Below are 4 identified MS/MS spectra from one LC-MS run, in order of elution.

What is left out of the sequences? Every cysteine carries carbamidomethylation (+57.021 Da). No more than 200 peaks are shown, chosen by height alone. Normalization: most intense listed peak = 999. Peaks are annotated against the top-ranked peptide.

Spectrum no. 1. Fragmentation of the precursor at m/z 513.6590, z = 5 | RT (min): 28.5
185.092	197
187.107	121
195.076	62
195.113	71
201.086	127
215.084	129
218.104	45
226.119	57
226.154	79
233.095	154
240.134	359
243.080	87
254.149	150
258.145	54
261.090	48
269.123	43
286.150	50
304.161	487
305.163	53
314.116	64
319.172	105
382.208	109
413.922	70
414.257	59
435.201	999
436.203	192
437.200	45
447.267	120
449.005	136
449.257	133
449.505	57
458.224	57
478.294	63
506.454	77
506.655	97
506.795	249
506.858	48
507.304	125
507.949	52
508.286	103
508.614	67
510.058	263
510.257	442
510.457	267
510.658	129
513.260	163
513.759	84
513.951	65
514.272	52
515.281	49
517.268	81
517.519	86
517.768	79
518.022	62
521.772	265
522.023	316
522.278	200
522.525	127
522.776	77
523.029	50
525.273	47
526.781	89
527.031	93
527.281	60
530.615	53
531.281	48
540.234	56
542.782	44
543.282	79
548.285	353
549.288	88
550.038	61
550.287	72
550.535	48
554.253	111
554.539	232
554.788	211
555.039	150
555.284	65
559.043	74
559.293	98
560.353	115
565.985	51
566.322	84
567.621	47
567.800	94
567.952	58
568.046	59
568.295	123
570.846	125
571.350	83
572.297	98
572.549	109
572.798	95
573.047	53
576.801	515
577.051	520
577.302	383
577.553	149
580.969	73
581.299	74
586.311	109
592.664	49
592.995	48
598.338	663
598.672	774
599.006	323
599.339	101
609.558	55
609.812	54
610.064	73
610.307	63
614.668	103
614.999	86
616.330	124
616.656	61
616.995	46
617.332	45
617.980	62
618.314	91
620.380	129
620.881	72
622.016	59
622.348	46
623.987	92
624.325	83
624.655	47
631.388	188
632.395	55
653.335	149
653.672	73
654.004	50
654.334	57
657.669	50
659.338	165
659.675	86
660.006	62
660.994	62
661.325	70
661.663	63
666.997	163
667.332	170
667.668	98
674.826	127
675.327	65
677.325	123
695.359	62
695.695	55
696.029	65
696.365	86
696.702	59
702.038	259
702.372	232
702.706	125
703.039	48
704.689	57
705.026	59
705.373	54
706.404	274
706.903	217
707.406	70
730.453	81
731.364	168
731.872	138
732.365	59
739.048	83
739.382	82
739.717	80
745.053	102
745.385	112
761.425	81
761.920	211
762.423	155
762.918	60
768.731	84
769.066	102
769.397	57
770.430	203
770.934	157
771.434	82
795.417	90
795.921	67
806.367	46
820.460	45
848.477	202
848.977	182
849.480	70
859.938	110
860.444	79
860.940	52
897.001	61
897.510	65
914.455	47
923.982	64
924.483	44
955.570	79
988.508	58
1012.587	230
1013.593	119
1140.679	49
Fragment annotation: 218.10 -> y3²⁺ | 233.10 -> a2 | 243.08 -> b2-H2O | 261.09 -> b2 | 286.15 -> y2-H2O | 304.16 -> y2 | 305.16 -> y2 M+1 | 314.12 -> b3-H2O | 435.20 -> y3 | 436.20 -> y3 M+1 | 458.22 -> internal AEKE | 510.06 -> parent-H2O⁵⁺ | 510.26 -> parent-NH3⁵⁺ | 510.46 -> parent-NH3⁵⁺ M+1 | 510.66 -> parent-NH3⁵⁺ M+2 | 515.28 -> internal EKEK | 530.62 -> y12³⁺ | 548.29 -> y4 | 549.29 -> y4 M+1 | 610.31 -> y9²⁺ | 616.33 -> y14³⁺ | 659.34 -> y15³⁺ | 659.68 -> y15³⁺ M+1 | 660.01 -> y15³⁺ M+2 | 674.83 -> y10²⁺ | 675.33 -> y10²⁺ M+1 | 677.33 -> y5 | 702.04 -> y16³⁺ | 702.37 -> y16³⁺ M+1 | 702.71 -> y16³⁺ M+2 | 703.04 -> y16³⁺ M+3 | 731.36 -> y11²⁺ | 731.87 -> y11²⁺ M+1 | 745.05 -> y17³⁺ | 745.39 -> y17³⁺ M+1 | 768.73 -> y18³⁺ | 769.07 -> y18³⁺ M+1 | 769.40 -> y18³⁺ M+2 | 795.42 -> y12²⁺ | 795.92 -> y12²⁺ M+1 | 806.37 -> y6 | 859.94 -> y13²⁺ | 860.44 -> y13²⁺ M+1 | 860.94 -> y13²⁺ M+2 | 923.98 -> y14²⁺ | 924.48 -> y14²⁺ M+1 | 988.51 -> y15²⁺
Best match: EMAEKEKEKIEREKEELMER
Certainty: firm
Formula: C106H182N30O39S2 | Explained intensity: 28% | Measured neutral mass: 2563.259 Da

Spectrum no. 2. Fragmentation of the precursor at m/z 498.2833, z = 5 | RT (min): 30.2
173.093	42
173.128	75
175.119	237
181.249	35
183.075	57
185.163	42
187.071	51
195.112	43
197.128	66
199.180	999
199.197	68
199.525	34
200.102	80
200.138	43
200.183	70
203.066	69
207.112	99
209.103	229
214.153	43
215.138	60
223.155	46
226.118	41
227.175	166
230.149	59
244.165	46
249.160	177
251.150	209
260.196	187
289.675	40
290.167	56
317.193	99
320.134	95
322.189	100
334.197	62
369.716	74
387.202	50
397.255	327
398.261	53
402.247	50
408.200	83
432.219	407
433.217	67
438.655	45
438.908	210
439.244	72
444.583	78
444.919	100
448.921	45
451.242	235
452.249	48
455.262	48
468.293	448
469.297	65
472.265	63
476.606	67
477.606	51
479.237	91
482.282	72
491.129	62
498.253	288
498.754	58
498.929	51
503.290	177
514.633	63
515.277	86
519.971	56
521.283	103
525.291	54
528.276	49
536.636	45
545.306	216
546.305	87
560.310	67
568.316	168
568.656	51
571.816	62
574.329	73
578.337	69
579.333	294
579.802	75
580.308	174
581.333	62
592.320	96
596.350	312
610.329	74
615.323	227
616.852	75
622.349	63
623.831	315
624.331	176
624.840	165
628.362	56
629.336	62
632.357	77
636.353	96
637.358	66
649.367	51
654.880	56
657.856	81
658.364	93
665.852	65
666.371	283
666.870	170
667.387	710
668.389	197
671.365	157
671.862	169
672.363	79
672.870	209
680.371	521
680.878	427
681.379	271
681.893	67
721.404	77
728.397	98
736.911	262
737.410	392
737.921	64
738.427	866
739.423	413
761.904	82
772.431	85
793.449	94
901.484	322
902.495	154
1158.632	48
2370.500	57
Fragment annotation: 199.18 -> a2 | 200.10 -> internal AQ | 209.10 -> internal AH | 223.16 -> internal HL-CO | 227.18 -> b2 | 230.15 -> internal TK | 251.15 -> internal HL | 260.20 -> y2 | 290.17 -> y5-NH3²⁺ | 322.19 -> internal AHL | 334.20 -> y6²⁺ | 369.72 -> y7²⁺ | 397.26 -> y3 | 398.26 -> y3 M+1 | 408.20 -> internal AQAH | 448.92 -> b11³⁺ | 451.24 -> y8²⁺ | 468.29 -> y4 | 469.30 -> y4 M+1 | 571.82 -> y10²⁺ | 579.33 -> y5-NH3 | 596.35 -> y5 | 610.33 -> y16³⁺ | 622.35 -> parent⁴⁺ | 628.36 -> b10-H2O²⁺ | 667.39 -> y6 | 668.39 -> y6 M+1 | 671.86 -> y12²⁺ | 672.36 -> y12²⁺ M+1 | 721.40 -> y7-NH3 | 728.40 -> b12-NH3²⁺ | 736.91 -> b12²⁺ | 737.41 -> b12²⁺ M+1 | 738.43 -> y7 | 793.45 -> b13²⁺ | 901.48 -> y8 | 902.50 -> y8 M+1
Best match: IIFKRQETKEAQLYAAQAHLK selected as M+1
Certainty: good
Formula: C113H184N32O31 | Explained intensity: 44% | Measured neutral mass: 2486.380 Da (M+1 peak)

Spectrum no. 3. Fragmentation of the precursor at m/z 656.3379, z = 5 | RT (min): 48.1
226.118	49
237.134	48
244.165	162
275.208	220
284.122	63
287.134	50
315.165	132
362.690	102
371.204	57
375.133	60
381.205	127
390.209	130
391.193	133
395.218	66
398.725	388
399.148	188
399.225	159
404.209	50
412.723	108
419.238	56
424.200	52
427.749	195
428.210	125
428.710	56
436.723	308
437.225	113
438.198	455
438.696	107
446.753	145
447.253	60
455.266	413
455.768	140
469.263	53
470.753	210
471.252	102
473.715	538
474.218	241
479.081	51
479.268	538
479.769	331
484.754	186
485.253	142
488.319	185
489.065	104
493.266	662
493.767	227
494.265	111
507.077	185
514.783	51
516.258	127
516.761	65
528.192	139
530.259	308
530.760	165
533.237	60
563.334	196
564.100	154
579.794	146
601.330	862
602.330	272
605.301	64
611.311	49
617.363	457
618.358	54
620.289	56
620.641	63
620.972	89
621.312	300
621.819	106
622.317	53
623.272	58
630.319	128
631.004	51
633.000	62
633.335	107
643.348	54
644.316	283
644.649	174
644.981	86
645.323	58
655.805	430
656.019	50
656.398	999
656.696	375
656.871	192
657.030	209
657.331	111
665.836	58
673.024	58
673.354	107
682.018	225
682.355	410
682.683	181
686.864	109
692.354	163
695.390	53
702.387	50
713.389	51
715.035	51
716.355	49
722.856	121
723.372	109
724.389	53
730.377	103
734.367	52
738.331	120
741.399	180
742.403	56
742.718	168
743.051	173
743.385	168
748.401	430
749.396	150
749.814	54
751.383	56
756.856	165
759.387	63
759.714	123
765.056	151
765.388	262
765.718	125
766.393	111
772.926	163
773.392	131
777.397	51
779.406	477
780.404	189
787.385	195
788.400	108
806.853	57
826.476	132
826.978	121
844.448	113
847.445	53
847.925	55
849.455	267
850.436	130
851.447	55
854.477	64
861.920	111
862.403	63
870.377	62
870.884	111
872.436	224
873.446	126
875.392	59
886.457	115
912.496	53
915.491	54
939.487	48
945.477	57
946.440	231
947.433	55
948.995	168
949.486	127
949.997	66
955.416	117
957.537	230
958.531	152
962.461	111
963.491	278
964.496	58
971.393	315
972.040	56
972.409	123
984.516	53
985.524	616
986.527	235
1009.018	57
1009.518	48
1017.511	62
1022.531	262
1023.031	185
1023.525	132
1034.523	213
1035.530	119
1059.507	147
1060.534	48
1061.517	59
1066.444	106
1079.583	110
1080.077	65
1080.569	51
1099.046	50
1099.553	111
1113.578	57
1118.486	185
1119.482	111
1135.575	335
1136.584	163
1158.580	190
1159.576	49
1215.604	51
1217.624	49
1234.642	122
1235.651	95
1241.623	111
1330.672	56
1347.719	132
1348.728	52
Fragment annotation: 275.21 -> y2 | 284.12 -> internal PGE | 287.13 -> internal TAN | 362.69 -> b7-NH3²⁺ | 371.20 -> b7²⁺ | 375.13 -> internal MEN | 399.15 -> internal PGED | 419.24 -> internal PLHA | 428.21 -> b8-NH3²⁺ | 428.71 -> b8-NH3²⁺ M+1 | 436.72 -> b8²⁺ | 437.23 -> b8²⁺ M+1 | 471.25 -> internal ENVK | 484.75 -> b9-NH3²⁺ | 485.25 -> b9-NH3²⁺ M+1 | 488.32 -> y4 | 493.27 -> b9²⁺ | 493.77 -> b9²⁺ M+1 | 494.27 -> b9²⁺ M+2 | 528.19 -> internal PGEDE | 617.36 -> y5 | 620.64 -> b17³⁺ | 620.97 -> b17³⁺ M+1 | 644.32 -> b18³⁺ | 644.65 -> b18³⁺ M+1 | 644.98 -> b18³⁺ M+2 | 682.02 -> b19³⁺ | 682.36 -> b19³⁺ M+1 | 682.68 -> b19³⁺ M+2 | 715.04 -> b20³⁺ | 730.38 -> y6-H2O | 741.40 -> b7 | 742.40 -> b7 M+1 | 748.40 -> y6 | 756.86 -> b14²⁺ | 765.06 -> y21³⁺ | 765.39 -> y21³⁺ M+1 | 765.72 -> y21³⁺ M+2 | 844.45 -> a8 | 849.46 -> y7 | 861.92 -> b16²⁺ | 872.44 -> b8 | 873.45 -> b8 M+1 | 939.49 -> y17-NH3²⁺ | 945.48 -> y8-H2O | 963.49 -> y8 | 964.50 -> y8 M+1 | 985.52 -> b9 | 986.53 -> b9 M+1 | 1017.51 -> y9-NH3 | 1022.53 -> b19²⁺ | 1023.03 -> b19²⁺ M+1 | 1023.53 -> b19²⁺ M+2 | 1034.52 -> y9 | 1035.53 -> y9 M+1 | 1061.52 -> y19-NH3²⁺ | 1113.58 -> b21-H2O²⁺ | 1135.58 -> y10 | 1136.58 -> y10 M+1 | 1217.62 -> y11-NH3 | 1234.64 -> y11 | 1235.65 -> y11 M+1 | 1347.72 -> y12 | 1348.73 -> y12 M+1
Best match: VGRKDGQMLPGEDEPLHALVTANTMENVKK
Certainty: firm
Formula: C139H233N41O46S2 | Explained intensity: 36% | Measured neutral mass: 3276.653 Da

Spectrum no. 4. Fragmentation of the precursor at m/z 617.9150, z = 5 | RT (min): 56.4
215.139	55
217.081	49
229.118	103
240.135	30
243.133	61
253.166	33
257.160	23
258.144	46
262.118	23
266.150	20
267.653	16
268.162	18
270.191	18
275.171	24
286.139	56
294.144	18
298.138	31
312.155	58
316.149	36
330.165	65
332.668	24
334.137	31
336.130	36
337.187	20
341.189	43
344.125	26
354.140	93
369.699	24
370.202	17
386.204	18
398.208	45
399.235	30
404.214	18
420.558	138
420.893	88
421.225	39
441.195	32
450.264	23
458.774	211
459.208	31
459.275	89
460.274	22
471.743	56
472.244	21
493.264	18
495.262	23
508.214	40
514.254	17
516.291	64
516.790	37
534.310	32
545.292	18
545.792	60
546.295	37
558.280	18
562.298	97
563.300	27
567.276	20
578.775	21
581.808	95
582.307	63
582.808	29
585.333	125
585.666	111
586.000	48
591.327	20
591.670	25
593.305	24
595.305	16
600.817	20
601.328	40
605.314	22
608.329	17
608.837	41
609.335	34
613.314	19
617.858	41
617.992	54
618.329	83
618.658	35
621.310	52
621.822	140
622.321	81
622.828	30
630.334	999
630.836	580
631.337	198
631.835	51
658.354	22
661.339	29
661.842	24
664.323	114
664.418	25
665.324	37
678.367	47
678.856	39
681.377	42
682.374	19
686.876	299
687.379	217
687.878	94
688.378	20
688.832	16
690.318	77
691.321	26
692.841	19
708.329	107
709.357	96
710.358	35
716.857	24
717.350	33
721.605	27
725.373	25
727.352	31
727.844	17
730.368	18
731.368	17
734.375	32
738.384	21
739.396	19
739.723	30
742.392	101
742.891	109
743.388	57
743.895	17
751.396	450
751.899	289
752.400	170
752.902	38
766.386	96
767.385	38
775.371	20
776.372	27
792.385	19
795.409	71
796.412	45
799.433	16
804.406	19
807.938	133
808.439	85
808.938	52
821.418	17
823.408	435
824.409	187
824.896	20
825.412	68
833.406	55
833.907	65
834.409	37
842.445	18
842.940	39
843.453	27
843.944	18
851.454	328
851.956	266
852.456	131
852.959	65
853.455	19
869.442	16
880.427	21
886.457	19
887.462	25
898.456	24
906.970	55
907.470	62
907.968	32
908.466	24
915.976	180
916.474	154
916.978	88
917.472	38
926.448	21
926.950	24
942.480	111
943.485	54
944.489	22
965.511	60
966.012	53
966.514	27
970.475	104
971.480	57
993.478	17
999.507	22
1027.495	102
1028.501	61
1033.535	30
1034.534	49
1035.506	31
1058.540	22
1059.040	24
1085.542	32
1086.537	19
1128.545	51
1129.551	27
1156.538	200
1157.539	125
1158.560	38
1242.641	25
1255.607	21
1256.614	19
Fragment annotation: 215.14 -> internal IE-CO | 217.08 -> internal ES | 229.12 -> internal EV | 243.13 -> internal IE | 253.17 -> b2-NH3 | 262.12 -> internal FGG | 270.19 -> b2 | 286.14 -> internal GEV | 298.14 -> internal VES-H2O | 312.16 -> internal ESI-H2O | 316.15 -> internal VES | 330.17 -> internal ESI | 334.14 -> internal FGE | 344.13 -> internal PMD | 399.24 -> b3 | 420.56 -> y10³⁺ | 420.89 -> y10³⁺ M+1 | 421.23 -> y10³⁺ M+2 | 450.26 -> y7-NH3²⁺ | 458.77 -> y7²⁺ | 459.21 -> internal ESIE | 459.28 -> y7²⁺ M+1 | 514.25 -> b9²⁺ | 516.29 -> y8²⁺ | 516.79 -> y8²⁺ M+1 | 562.30 -> b4 | 563.30 -> b4 M+1 | 578.78 -> b10²⁺ | 581.81 -> y9²⁺ | 582.31 -> y9²⁺ M+1 | 582.81 -> y9²⁺ M+2 | 621.82 -> y10-NH3²⁺ | 622.32 -> y10-NH3²⁺ M+1 | 622.83 -> y10-NH3²⁺ M+2 | 630.33 -> y10²⁺ | 630.84 -> y10²⁺ M+1 | 631.34 -> y10²⁺ M+2 | 631.84 -> y10²⁺ M+3 | 678.37 -> y11-NH3²⁺ | 686.88 -> y11²⁺ | 687.38 -> y11²⁺ M+1 | 687.88 -> y11²⁺ M+2 | 688.38 -> y11²⁺ M+3 | 742.39 -> y12-H2O²⁺ | 742.89 -> y12-H2O²⁺ M+1 | 743.39 -> y12-H2O²⁺ M+2 | 743.90 -> y12-H2O²⁺ M+3 | 751.40 -> y12²⁺ | 751.90 -> y12²⁺ M+1 | 752.40 -> y12²⁺ M+2 | 752.90 -> y12²⁺ M+3 | 766.39 -> b6 | 767.39 -> b6 M+1 | 795.41 -> a7 | 796.41 -> a7 M+1 | 799.43 -> y13-NH3²⁺ | 807.94 -> y13²⁺ | 808.44 -> y13²⁺ M+1 | 808.94 -> y13²⁺ M+2 | 823.41 -> b7 | 824.41 -> b7 M+1 | 825.41 -> b7 M+2 | 842.45 -> y14-H2O²⁺ | 842.94 -> y14-NH3²⁺ | 851.45 -> y14²⁺ | 851.96 -> y14²⁺ M+1 | 852.46 -> y14²⁺ M+2 | 852.96 -> y14²⁺ M+3 | 906.97 -> y15-H2O²⁺ | 907.47 -> y15-H2O²⁺ M+1 | 907.97 -> y15-H2O²⁺ M+2 | 908.47 -> y15-H2O²⁺ M+3 | 915.98 -> y15²⁺ | 916.47 -> y15²⁺ M+1 | 916.98 -> y15²⁺ M+2 | 917.47 -> y15²⁺ M+3 | 942.48 -> a8 | 943.49 -> a8 M+1 | 944.49 -> a8 M+2 | 965.51 -> y16²⁺ | 966.01 -> y16²⁺ M+1 | 966.51 -> y16²⁺ M+2 | 970.48 -> b8 | 971.48 -> b8 M+1 | 999.51 -> a9 | 1027.50 -> b9 | 1028.50 -> b9 M+1 | 1058.54 -> y18²⁺ | 1059.04 -> y18²⁺ M+1 | 1128.55 -> a10 | 1129.55 -> a10 M+1 | 1156.54 -> b10 | 1157.54 -> b10 M+1 | 1242.64 -> y10-NH3 | 1255.61 -> b11 | 1256.61 -> b11 M+1
Best match: IREYFGGFGEVESIELPMDNKTNKRR
Certainty: firm
Formula: C135H213N39O42S | Explained intensity: 73% | Measured neutral mass: 3084.539 Da

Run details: Sample from Homo sapiens. Conditions of this sample: clinical group: rheumatoid arthritis; material: CD14+ monocytes; method: LC-MS/MS Q Exactive. The digest was prepared with trypsin. Fragmentation method: HCD.